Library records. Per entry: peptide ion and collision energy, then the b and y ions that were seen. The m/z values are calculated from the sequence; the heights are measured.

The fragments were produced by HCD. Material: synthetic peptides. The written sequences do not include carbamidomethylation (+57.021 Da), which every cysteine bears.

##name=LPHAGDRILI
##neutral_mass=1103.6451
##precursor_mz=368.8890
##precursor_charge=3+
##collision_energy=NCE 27
132.102:19(y1) 211.144:4(b2) 245.186:4(y2) 348.203:6(b3) 374.198:41(b7^2+) 419.240:1(b4)
430.741:45(b8^2+) 447.761:100(y8^2+) 487.283:20(b9^2+) 496.288:68(y9^2+) 514.371:6(y4) 629.398:3(y5)
686.420:27(y6) 747.390:5(b7) 757.457:84(y7) 860.474:3(b8) 894.516:10(y8)
//

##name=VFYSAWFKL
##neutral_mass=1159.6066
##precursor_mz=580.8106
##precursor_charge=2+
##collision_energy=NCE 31
132.102:4(y1) 247.144:67(b2) 260.197:24(y2) 407.265:21(y3) 410.207:5(b3) 457.742:2(y7^2+)
497.239:3(b4) 568.277:2(b5) 593.345:13(y4) 664.382:15(y5) 751.414:37(y6) 754.356:2(b6)
914.477:100(y7) 1061.546:24(y8)
//

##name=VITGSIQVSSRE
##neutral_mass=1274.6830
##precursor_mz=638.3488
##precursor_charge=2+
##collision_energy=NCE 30
148.060:19(y1) 213.160:39(b2) 304.162:1(y2) 314.207:7(b3) 371.229:2(b4) 391.194:7(y3)
409.722:2(y7^2+) 453.238:1(y8^2+) 458.261:3(b5) 478.226:30(y4) 532.273:13(y10^2+) 571.345:3(b6)
577.294:26(y5) 588.815:2(y11^2+) 699.404:2(b7) 705.353:42(y6) 818.437:17(y7) 905.469:13(y8)
962.490:34(y9) 1063.538:100(y10) 1176.622:4(y11)
//

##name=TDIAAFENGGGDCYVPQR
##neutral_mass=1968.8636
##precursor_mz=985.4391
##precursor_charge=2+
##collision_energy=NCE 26
175.119:4(y1) 217.082:3(b2) 303.178:2(y2) 330.166:10(b3) 400.230:100(y3) 401.203:7(b4)
472.240:9(b5) 499.299:9(y4) 619.309:6(b6) 662.362:3(y5) 748.351:4(b7) 822.393:6(y6)
937.420:3(y7) 994.441:5(y8) 1051.463:6(y9) 1108.484:16(y10) 1148.485:2(b12) 1222.527:15(y11)
1351.570:20(y12) 1471.579:2(b14) 1498.638:16(y13) 1569.675:8(y14) 1570.648:14(b15) 1640.712:3(y15)
//

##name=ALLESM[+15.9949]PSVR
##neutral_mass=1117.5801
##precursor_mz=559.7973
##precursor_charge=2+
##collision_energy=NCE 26
175.119:6(y1) 185.128:67(b2) 274.187:2(y2) 298.213:30(b3) 346.673:8(y6^2+) 361.219:2(y3)
411.195:3(y7^2+) 427.255:12(b4) 458.272:70(y4) 467.737:88(y8^2+) 514.287:3(b5) 524.279:10(y9^2+)
605.308:18(y5) 661.323:7(b6) 692.340:96(y6) 758.375:3(b7) 821.382:100(y7) 934.466:80(y8)
//

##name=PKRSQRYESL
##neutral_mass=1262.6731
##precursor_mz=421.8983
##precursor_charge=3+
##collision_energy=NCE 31
132.102:27(y1) 191.632:2(b3^2+) 219.134:11(y2) 226.155:1(b2) 377.228:15(b6^2+) 458.759:5(b7^2+)
519.770:15(y8^2+) 523.281:66(b8^2+) 566.797:33(b9^2+) 583.817:100(y9^2+) 667.341:2(y5) 882.432:4(y7)
//

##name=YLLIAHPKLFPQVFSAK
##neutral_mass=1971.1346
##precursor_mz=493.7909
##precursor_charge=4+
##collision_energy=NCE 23
147.113:4(y1) 218.150:1(y2) 226.629:3(y4^2+) 276.163:3(y5^2+) 277.155:28(b2) 305.182:7(y3)
356.213:3(b6^2+) 388.719:14(y7^2+) 390.239:4(b3) 399.578:1(b10^3+) 421.248:2(y11^3+) 431.929:2(b11^3+)
452.250:29(y4) 462.253:3(y8^2+) 466.935:2(y12^3+) 474.615:11(b12^3+) 490.614:7(y13^3+) 503.323:1(b4)
507.638:4(b13^3+) 528.308:10(y14^3+) 551.319:22(y5) 566.003:100(y15^3+) 574.360:3(b5) 603.698:22(y16^3+)
609.350:15(b16^3+) 631.369:15(y11^2+) 647.390:2(b11^2+) 679.377:4(y6) 699.898:3(y12^2+) 711.419:14(b6)
735.417:9(y13^2+) 760.953:3(b13^2+) 776.430:7(y7) 791.959:7(y14^2+) 848.501:2(y15^2+)
//

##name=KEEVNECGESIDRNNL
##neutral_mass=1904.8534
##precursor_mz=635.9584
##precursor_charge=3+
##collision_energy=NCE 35
132.102:13(y1) 258.145:8(b2) 365.174:11(b6^2+) 387.187:19(b3) 486.256:30(b4) 516.289:21(y4)
600.299:18(b5) 631.316:80(y5) 729.341:32(b6) 744.400:42(y6) 773.844:4(b13^2+) 830.865:9(b14^2+)
831.432:100(y7) 887.887:10(b15^2+) 889.372:18(b7) 946.393:17(b8) 960.474:13(y8) 1017.496:37(y9)
1075.436:12(b9) 1162.468:5(b10) 1177.527:6(y10)
//

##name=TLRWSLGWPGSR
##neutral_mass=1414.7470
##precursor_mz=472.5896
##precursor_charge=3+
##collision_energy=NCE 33
175.119:8(y1) 208.616:39(y4^2+) 215.139:1(b2) 262.151:2(y2) 319.172:20(y3) 371.240:4(b3)
416.225:100(y4) 500.772:2(b8^2+) 557.319:2(b4) 601.315:4(y10^2+) 602.305:4(y5) 644.352:7(b5)
659.326:10(y6) 757.436:6(b6) 814.457:34(b7) 1000.536:5(b8)
//

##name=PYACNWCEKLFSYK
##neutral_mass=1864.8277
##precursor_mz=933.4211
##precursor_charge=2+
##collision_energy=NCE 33
147.113:37(y1) 261.123:100(b2) 310.176:48(y2) 332.160:68(b3) 397.208:63(y3) 492.191:21(b4)
544.277:57(y4) 605.244:4(b9^2+) 606.234:13(b5) 657.361:29(y5) 661.786:5(b10^2+) 687.829:3(y10^2+)
767.844:14(y11^2+) 785.456:23(y6) 792.313:16(b6) 803.363:28(y12^2+) 884.895:18(y13^2+) 914.498:18(y7)
952.344:4(b7) 1074.529:38(y8) 1081.387:16(b8) 1209.482:22(b9) 1260.608:30(y9) 1322.566:11(b10)
1374.651:21(y10) 1469.634:7(b11) 1534.682:17(y11) 1556.666:4(b12) 1605.719:20(y12) 1768.782:3(y13)
//